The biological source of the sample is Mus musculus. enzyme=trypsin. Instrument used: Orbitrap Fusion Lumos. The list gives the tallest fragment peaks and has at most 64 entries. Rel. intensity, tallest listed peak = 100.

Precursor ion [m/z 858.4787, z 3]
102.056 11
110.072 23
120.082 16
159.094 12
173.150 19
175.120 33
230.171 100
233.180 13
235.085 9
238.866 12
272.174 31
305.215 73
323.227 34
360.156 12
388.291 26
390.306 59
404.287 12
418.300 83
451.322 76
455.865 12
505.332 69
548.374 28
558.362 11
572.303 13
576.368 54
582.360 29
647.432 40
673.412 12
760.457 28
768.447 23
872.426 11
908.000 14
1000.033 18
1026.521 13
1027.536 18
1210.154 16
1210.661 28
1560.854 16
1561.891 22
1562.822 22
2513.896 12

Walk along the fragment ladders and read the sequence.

The precursor m/z of 858.4787 at charge 3+ translates to a neutral mass of 2572.414 Da.

We read the y series from the C-terminus, starting from water plus a proton (19.018):
y1 451.322: +432.304 = K(+304.21)
y2 582.360: +131.038 = M
y3 768.447: +186.087 = W
y5 1026.521: +258.074 = possibly E + E
From the last y ion up to MH+: 1546.90 = residues not identified by this step

b ions: N-terminus first, starting mass one proton (1.007):
b1 418.300: +417.293 = L/I with the terminal +304.21
b2 505.332: +87.032 = S
b3 576.368: +71.036 = A
b4 673.412: +97.044 = P
b5 760.457: +87.045 = S

Between the cleavages of b 760.457 and y 1026.521, by the precursor mass: 787.45 = residues not identified by this step

Sequence with mass gaps: (+304.21)-LSAPS[787.45][258.074]WMK(+304.21). L stands for leucine or isoleucine, which have the same mass.

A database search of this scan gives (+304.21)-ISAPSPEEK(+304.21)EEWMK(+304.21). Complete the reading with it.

Gap 787.45 -> PEEK(+304.21) (787.440)
Gap 258.074 -> EE (258.085)
The peptide's calculated mass is 2572.403 Da.

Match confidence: 99%
Interpreted peaks: 102.056 = immonium E, 159.094 = immonium W, 305.215 = cleaved tag, 390.306 = a1, 418.300 = b1, 451.322 = y1, 505.332 = b2, 548.374 = a3, 558.362 = b3-H2O, 576.368 = b3, 582.360 = y2, 673.412 = b4, 760.457 = b5, 768.447 = y3, 1026.521 = y5